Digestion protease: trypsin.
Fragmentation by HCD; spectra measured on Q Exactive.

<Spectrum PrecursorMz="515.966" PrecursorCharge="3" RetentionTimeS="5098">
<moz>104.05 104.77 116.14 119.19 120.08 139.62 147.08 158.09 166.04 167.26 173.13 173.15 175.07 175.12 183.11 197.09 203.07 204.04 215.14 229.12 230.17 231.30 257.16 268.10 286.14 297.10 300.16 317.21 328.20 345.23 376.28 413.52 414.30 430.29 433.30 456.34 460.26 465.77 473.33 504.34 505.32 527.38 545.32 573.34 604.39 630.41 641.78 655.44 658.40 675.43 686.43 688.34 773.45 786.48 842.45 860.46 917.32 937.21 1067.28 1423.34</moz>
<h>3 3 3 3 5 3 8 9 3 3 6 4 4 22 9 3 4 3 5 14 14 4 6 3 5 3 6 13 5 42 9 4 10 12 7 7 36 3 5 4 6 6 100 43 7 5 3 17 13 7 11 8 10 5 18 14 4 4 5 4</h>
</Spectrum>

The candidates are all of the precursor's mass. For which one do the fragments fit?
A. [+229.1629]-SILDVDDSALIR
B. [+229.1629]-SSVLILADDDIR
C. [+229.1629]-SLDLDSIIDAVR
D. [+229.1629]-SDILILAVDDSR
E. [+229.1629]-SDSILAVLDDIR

Answer: C, [+229.1629]-SLDLDSIIDAVR. b and y ion matches: 4 for A, 2 for B, 11 for C, 4 for D and 2 for E.

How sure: very strong, 99%
Peak assignments:
- 158.09: y1-NH3
- 175.07: internal DS-CO
- 175.12: y1
- 203.07: internal DS
- 229.12: internal LD
- 230.17: intact tag
- 257.16: y2-NH3
- 286.14: internal DAV
- 300.16: internal IDA
- 317.21: b1
- 328.20: y3-NH3
- 345.23: y3
- 430.29: b2
- 460.26: y4
- 545.32: b3
- 573.34: y5
- 630.41: a4
- 658.40: b4
- 686.43: y6
- 773.45: y7
- 842.45: b6-H2O
- 860.46: b6